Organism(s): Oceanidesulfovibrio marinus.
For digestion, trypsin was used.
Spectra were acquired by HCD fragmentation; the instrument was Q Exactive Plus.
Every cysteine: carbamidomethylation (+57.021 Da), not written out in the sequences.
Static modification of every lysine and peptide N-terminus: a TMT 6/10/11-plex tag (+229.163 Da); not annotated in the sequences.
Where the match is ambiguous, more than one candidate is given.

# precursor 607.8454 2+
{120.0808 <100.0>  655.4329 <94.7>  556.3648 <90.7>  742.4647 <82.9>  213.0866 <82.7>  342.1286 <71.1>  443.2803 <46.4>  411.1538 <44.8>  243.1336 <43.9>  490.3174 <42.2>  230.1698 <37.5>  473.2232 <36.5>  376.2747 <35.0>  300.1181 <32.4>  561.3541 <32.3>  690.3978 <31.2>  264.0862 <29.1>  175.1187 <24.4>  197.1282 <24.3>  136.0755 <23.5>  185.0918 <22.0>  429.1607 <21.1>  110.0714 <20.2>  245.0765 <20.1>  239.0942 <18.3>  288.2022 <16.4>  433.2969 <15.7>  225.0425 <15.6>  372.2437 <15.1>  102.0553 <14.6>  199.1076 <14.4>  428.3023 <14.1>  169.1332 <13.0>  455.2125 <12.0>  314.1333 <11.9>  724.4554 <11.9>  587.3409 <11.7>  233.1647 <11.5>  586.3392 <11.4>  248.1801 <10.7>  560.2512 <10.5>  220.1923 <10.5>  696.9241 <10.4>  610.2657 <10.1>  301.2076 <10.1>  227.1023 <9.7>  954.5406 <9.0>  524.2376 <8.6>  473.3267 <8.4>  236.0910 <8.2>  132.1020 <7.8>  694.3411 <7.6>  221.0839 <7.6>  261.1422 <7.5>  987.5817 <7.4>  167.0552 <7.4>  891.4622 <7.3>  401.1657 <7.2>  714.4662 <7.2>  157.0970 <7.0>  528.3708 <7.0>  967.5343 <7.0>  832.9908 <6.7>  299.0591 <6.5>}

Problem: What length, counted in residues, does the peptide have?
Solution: It contains 10 residues.

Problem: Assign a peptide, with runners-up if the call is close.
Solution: AAALVSPDEI (prob. 99%)

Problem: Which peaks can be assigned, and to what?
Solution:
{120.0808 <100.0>[?]  655.4329 <94.7>[b(5)]  556.3648 <90.7>[b(4)]  742.4647 <82.9>[b(6)]  213.0866 <82.7>[?]  342.1286 <71.1>[int. PDE]  443.2803 <46.4>[b(3)]  411.1538 <44.8>[?]  243.1336 <43.9>[y(2)-H2O]  490.3174 <42.2>[?]  230.1698 <37.5>[tag ion]  473.2232 <36.5>[y(4)]  376.2747 <35.0>[?]  300.1181 <32.4>[int. SPD]  561.3541 <32.3>[?]  690.3978 <31.2>[?]  264.0862 <29.1>[?]  175.1187 <24.4>[?]  197.1282 <24.3>[?]  136.0755 <23.5>[?]  185.0918 <22.0>[?]  429.1607 <21.1>[int. SPDE]  110.0714 <20.2>[?]  245.0765 <20.1>[?]  239.0942 <18.3>[?]  288.2022 <16.4>[?]  433.2969 <15.7>[?]  225.0425 <15.6>[?]  372.2437 <15.1>[b(2)]  102.0553 <14.6>[immonium E]  199.1076 <14.4>[?]  428.3023 <14.1>[?]  169.1332 <13.0>[?]  455.2125 <12.0>[y(4)-H2O]  314.1333 <11.9>[?]  724.4554 <11.9>[b(6)-H2O]  587.3409 <11.7>[?]  233.1647 <11.5>[?]  586.3392 <11.4>[?]  248.1801 <10.7>[?]  560.2512 <10.5>[y(5)]  220.1923 <10.5>[?]  696.9241 <10.4>[?]  610.2657 <10.1>[?]  301.2076 <10.1>[b(1)]  227.1023 <9.7>[?]  954.5406 <9.0>[b(8)]  524.2376 <8.6>[?]  473.3267 <8.4>[?]  236.0910 <8.2>[?]  132.1020 <7.8>[y(1)]  694.3411 <7.6>[?]  221.0839 <7.6>[?]  261.1422 <7.5>[y(2)]  987.5817 <7.4>[?]  167.0552 <7.4>[?]  891.4622 <7.3>[?]  401.1657 <7.2>[?]  714.4662 <7.2>[a(6)]  157.0970 <7.0>[?]  528.3708 <7.0>[a(4)]  967.5343 <7.0>[?]  832.9908 <6.7>[?]  299.0591 <6.5>[?]}

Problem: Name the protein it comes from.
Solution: 3-hydroxyacyl-[acyl-carrier-protein] dehydratase FabZ (fabZ, A0A6P1ZAL8), residues 149 to 158.

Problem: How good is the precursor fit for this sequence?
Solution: The deviation from the calculated m/z of 607.8451 is +0.4 ppm.